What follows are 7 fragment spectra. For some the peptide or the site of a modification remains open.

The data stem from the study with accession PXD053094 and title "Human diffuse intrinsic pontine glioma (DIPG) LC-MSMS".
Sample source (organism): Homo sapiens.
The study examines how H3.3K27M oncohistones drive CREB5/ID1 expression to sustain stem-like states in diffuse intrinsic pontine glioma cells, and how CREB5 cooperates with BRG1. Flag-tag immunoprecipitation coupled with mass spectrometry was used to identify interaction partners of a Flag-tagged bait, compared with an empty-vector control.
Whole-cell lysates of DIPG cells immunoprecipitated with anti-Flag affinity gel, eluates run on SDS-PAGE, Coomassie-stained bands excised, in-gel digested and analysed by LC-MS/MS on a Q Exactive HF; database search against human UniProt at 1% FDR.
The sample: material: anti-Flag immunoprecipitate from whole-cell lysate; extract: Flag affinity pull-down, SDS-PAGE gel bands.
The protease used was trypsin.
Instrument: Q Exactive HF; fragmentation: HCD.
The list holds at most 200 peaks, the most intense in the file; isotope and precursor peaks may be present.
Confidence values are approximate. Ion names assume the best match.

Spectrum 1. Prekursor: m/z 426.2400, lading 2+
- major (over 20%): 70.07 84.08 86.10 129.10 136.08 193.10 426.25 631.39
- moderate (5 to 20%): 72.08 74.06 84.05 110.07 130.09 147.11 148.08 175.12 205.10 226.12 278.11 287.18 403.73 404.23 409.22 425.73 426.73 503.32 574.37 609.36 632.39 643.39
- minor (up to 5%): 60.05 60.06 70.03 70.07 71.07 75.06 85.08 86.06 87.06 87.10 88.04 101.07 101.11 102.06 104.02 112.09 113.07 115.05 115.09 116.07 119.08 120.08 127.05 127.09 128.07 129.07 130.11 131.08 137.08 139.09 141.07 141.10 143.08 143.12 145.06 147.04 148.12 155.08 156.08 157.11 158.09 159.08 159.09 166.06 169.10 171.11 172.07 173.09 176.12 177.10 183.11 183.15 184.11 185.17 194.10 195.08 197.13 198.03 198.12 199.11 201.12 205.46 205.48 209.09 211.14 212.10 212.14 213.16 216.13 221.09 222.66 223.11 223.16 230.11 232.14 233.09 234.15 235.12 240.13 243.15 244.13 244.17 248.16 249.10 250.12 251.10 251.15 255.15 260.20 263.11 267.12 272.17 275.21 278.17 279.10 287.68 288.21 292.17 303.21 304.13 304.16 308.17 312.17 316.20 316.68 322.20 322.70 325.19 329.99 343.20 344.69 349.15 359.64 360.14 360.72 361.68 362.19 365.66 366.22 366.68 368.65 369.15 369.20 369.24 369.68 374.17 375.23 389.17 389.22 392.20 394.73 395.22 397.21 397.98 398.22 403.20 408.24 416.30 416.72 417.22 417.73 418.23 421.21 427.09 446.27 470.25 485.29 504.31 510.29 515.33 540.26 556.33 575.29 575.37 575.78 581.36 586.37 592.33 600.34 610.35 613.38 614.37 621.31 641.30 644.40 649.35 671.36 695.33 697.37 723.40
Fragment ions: 147.11 is y1; 303.21 is y2; 416.30 is y3; 574.37 is y5; 631.39 is y6; 316.20 is y6++; 221.09 is b1; 278.11 is b2; 349.15 is b3; 129.10 is y1-H2O; 130.09 is y1-NH3; 613.38 is y6-H2O; 614.37 is y6-NH3; 193.10 is a1; 250.12 is a2; 417.73 is parent-NH3++; 60.05 is immonium S; 84.08 is immonium K-NH3; 86.10 is immonium L/I; 101.11 is immonium K; 112.09 is immonium R-NH3; 136.08 is immonium Y; 85.08 is immonium K-NH3 M+1; 87.10 is immonium L/I M+1; 130.11 is y1-H2O M+1; 137.08 is immonium Y M+1; 148.12 is y1 M+1; 194.10 is a1 M+1; 575.37 is y5 M+1; 632.39 is y6 M+1
Proposed peptide: [Carbamidomethyl]-YGASLRK
Probability correct: 0.85
Next best: other (0.15)
Monoisotopic mass: 850.4661 Da
Bond coverage: 6 of 6

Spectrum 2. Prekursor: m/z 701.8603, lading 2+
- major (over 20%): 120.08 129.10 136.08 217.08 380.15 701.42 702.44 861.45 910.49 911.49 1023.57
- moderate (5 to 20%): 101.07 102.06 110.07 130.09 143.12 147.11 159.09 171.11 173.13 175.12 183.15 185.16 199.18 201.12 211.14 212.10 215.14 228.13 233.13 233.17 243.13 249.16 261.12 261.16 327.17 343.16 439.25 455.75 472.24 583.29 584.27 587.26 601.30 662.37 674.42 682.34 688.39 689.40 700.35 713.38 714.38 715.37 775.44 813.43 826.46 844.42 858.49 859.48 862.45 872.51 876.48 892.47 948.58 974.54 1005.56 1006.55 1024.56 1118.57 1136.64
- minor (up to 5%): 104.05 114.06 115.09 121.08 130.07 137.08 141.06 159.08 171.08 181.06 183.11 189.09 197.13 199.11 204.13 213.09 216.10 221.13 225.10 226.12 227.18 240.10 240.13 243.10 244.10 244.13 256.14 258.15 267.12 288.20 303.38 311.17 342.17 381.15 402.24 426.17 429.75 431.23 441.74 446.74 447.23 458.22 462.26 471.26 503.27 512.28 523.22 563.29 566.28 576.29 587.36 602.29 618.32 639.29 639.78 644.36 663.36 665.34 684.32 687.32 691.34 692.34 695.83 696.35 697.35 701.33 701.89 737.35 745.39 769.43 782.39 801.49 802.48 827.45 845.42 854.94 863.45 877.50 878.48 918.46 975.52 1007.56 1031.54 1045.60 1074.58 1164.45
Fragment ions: 147.11 is y1; 472.24 is y4; 587.26 is y5; 910.49 is y8; 455.75 is y8++; 1023.57 is y9; 512.28 is y9++; 217.08 is b2; 380.15 is b3; 129.10 is y1-H2O; 130.09 is y1-NH3; 258.15 is y2-H2O; 682.34 is y6-H2O; 342.17 is y6-NH3++; 892.47 is y8-H2O; 446.74 is y8-H2O++; 1005.56 is y9-H2O; 189.09 is a2; 439.25 is PLLD internal; 102.06 is immonium E; 136.08 is immonium Y; 137.08 is immonium Y M+1; 381.15 is b3 M+1; 911.49 is y8 M+1; 1006.55 is y9-H2O M+1; 1007.56 is y9-H2O M+2
Proposed peptide: TDYIPLLDVD[Dehydrated]EK
Probability correct: 0.70
Next best: TDYIPLLDVDE[Dehydrated]K (0.20); other (0.10)

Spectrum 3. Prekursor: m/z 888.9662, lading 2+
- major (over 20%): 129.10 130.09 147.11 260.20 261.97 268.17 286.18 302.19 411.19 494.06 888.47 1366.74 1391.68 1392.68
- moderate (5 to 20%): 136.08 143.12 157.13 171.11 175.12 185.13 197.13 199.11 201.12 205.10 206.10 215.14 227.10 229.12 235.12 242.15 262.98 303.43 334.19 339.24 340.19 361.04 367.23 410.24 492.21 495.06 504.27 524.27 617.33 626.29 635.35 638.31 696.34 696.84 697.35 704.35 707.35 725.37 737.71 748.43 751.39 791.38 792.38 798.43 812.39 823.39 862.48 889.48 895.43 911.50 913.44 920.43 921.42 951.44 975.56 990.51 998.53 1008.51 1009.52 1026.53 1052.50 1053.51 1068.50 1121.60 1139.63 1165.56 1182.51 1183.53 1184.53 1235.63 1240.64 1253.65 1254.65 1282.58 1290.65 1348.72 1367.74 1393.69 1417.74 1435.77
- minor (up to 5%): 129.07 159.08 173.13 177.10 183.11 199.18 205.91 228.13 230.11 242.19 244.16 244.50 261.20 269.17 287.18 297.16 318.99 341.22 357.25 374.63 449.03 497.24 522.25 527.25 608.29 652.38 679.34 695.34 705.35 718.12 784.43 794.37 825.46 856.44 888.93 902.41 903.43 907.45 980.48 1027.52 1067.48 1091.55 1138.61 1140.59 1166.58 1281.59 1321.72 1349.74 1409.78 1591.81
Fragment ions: 147.11 is y1; 260.20 is y2; 411.19 is y3; 524.27 is y4; 638.31 is y5; 751.39 is y6; 229.12 is b2; 626.29 is b5; 725.37 is b6; 812.39 is b7; 913.44 is b8; 1026.53 is b9; 1139.63 is b10; 1253.65 is b11; 1366.74 is b12; 129.10 is y1-H2O; 130.09 is y1-NH3; 242.19 is y2-H2O; 608.29 is b5-H2O; 707.35 is b6-H2O; 895.43 is b8-H2O; 1008.51 is b9-H2O; 1121.60 is b10-H2O; 1235.63 is b11-H2O; 1348.72 is b12-H2O; 1349.74 is b12-NH3; 201.12 is a2; 998.53 is a9; 334.19 is PHV internal; 341.22 is IIN internal; 492.21 is INIC[Trioxidation] internal; 635.35 is PHVSTI internal; 136.08 is immonium Y; 261.20 is y2 M+1; 1009.52 is b9-H2O M+1; 1254.65 is b11 M+1; 1367.74 is b12 M+1
Proposed peptide: EVYPHVSTIINIC[Trioxidation]LK
Probability correct: 0.90
Monoisotopic mass: 1775.9128 Da
Bond coverage: 11 of 14

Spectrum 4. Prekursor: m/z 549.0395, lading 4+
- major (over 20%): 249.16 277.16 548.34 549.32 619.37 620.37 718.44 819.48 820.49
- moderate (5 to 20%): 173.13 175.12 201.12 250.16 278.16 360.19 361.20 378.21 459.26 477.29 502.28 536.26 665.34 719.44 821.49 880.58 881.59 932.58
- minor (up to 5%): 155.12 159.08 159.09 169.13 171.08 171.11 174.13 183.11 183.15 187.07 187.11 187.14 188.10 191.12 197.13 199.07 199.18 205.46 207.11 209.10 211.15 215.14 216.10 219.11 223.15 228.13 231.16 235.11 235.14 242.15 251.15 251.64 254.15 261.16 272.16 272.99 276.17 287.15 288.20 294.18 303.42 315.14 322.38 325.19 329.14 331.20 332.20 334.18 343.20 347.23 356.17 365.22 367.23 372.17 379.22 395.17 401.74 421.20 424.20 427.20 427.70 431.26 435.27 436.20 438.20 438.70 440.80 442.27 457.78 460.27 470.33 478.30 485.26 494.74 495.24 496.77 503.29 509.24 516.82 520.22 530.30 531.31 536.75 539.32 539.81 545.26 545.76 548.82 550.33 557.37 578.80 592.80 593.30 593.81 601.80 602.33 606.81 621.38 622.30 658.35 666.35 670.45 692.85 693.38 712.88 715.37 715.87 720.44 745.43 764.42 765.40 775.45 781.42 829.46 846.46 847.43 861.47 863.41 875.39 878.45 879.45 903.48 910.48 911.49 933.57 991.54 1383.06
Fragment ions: 294.18 is y2; 365.22 is y3; 183.11 is y3++; 502.28 is y4; 251.64 is y4++; 665.34 is y5; 764.42 is y6; 878.45 is y7; 991.54 is y8; 219.11 is b2; 356.17 is b3; 875.39 is b8; 438.20 is b8++; 494.74 is b9++; 545.26 is b10++; 601.80 is b11++; 658.35 is b12++; 715.37 is b13++; 276.17 is y2-H2O; 277.16 is y2-NH3; 485.26 is y4-NH3; 910.48 is y16-H2O++; 536.26 is b10-H2O++; 592.80 is b11-H2O++; 191.12 is a2; 278.16 is y2-NH3 M+1; 438.70 is b8++ M+1; 495.24 is b9++ M+1; 503.29 is y4 M+1; 536.75 is b10-H2O++ M+1; 545.76 is b10++ M+1; 593.30 is b11-H2O++ M+1; 666.35 is y5 M+1; 715.87 is b13++ M+1; 879.45 is y7 M+1
Proposed peptide: FAHID[Dehydrated]GDHLTLLNVYHAFK
Probability correct: 0.20
Next best: FAHIDGD[Dehydrated]HLTLLNVYHAFK (0.20); other (0.60)

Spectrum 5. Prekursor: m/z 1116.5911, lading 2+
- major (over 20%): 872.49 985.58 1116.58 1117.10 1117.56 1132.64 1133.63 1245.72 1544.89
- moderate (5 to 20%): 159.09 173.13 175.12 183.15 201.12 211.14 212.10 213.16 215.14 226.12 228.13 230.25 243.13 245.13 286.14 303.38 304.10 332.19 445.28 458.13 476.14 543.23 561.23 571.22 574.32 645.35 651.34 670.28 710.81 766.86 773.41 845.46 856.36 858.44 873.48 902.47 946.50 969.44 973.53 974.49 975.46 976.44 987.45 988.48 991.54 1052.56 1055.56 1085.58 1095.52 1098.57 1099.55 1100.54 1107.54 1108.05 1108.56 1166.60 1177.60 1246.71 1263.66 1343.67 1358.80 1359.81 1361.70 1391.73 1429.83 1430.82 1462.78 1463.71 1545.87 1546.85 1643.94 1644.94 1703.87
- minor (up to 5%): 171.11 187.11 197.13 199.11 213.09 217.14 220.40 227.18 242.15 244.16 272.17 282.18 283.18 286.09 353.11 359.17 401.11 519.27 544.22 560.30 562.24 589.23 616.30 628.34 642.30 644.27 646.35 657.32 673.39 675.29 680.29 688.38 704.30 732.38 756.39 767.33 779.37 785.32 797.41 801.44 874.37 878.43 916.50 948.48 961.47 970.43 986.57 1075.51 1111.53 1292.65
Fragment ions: 332.19 is y3; 445.28 is y4; 574.32 is y5; 645.35 is y6; 773.41 is y7; 872.49 is y8; 985.58 is y9; 1132.64 is y10; 1245.72 is y11; 1358.80 is y12; 1429.83 is y13; 1544.89 is y14; 1643.94 is y15; 304.10 is b2; 476.14 is b4; 589.23 is b5; 874.37 is b8; 987.45 is b9; 1100.54 is b10; 628.34 is y6-NH3; 756.39 is y7-NH3; 286.09 is b2-H2O; 401.11 is b3-H2O; 458.13 is b4-H2O; 571.22 is b5-H2O; 670.28 is b6-H2O; 785.32 is b7-H2O; 856.36 is b8-H2O; 969.44 is b9-H2O; 1116.58 is parent++; 171.11 is GL internal; 213.16 is LV internal; 215.14 is EI-CO internal; 227.18 is LI internal; 228.13 is VQ internal; 243.13 is EI internal; 286.14 is DGL internal; 646.35 is y6 M+1; 970.43 is b9-H2O M+1; 1430.82 is y13 M+1; 1644.94 is y15 M+1
Proposed peptide: E[Methyl]C[Carbamidomethyl]DGLVDALIFIVQAEIGQK
Probability correct: 0.90
Monoisotopic mass: 2231.1508 Da
Bond coverage: 15 of 19

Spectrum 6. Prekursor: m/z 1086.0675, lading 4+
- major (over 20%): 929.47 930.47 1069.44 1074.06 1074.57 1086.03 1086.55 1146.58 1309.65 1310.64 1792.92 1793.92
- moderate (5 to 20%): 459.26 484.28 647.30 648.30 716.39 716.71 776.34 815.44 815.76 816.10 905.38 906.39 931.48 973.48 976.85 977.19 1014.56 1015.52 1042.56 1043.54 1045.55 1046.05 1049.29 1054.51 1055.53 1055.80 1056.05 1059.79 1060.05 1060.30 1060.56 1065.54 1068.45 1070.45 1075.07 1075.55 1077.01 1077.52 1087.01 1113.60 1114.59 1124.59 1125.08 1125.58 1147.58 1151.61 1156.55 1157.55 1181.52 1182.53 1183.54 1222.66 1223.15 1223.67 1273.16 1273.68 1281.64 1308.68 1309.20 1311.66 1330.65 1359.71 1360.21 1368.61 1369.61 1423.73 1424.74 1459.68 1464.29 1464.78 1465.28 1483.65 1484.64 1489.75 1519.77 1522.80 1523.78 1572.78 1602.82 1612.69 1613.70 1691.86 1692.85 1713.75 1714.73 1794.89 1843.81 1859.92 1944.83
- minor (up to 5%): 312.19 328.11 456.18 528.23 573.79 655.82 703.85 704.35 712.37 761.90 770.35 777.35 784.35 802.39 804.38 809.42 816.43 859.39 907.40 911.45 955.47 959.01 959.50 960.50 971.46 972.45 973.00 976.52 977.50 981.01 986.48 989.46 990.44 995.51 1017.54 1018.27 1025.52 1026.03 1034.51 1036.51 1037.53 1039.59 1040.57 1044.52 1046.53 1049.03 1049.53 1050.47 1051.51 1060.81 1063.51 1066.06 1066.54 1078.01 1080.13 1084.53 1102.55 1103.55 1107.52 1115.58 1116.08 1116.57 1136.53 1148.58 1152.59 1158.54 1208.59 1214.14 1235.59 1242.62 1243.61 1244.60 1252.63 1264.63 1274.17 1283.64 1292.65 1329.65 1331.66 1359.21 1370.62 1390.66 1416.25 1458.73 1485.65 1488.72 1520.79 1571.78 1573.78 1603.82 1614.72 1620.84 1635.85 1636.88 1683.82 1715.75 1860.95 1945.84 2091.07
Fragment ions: none made
Proposed peptide: unknown

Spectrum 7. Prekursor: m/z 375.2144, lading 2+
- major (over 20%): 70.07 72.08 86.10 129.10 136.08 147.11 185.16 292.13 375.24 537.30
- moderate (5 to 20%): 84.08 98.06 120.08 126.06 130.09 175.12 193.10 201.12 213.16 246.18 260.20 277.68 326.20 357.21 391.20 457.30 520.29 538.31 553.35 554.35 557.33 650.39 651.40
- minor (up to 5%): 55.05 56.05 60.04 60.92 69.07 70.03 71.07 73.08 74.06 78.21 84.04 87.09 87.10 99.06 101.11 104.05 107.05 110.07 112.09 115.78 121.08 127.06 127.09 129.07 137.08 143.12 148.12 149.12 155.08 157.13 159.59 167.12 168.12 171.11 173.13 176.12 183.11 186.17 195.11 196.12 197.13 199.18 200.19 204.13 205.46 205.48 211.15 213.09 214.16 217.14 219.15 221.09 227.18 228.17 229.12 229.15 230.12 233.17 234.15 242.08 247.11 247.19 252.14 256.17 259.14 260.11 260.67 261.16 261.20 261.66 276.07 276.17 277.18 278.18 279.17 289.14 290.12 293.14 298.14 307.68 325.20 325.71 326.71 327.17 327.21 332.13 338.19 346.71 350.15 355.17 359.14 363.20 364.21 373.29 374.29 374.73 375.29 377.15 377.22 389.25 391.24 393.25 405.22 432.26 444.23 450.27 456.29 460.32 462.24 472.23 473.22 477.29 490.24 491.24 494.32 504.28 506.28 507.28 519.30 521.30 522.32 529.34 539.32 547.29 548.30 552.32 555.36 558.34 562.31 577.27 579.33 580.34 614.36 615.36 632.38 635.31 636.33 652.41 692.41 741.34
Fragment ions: 147.11 is y1; 260.20 is y2; 373.29 is y3; 529.34 is y5; 692.41 is y6; 346.71 is y6++; 221.09 is b2; 377.15 is b4; 490.24 is b5; 129.10 is y1-H2O; 130.09 is y1-NH3; 256.17 is y5-H2O++; 338.19 is y6-NH3++; 290.12 is b3-H2O; 359.14 is b4-H2O; 472.23 is b5-H2O; 193.10 is a2; 60.04 is immonium S; 84.08 is immonium K-NH3; 86.10 is immonium L/I; 101.11 is immonium K; 136.08 is immonium Y; 87.10 is immonium L/I M+1; 137.08 is immonium Y M+1; 148.12 is y1 M+1; 491.24 is b5 M+1
Proposed peptide: GYSS[Dehydrated]LLK
Probability correct: 0.30
Next best: GYS[Dehydrated]SLLK (0.20); other (0.50)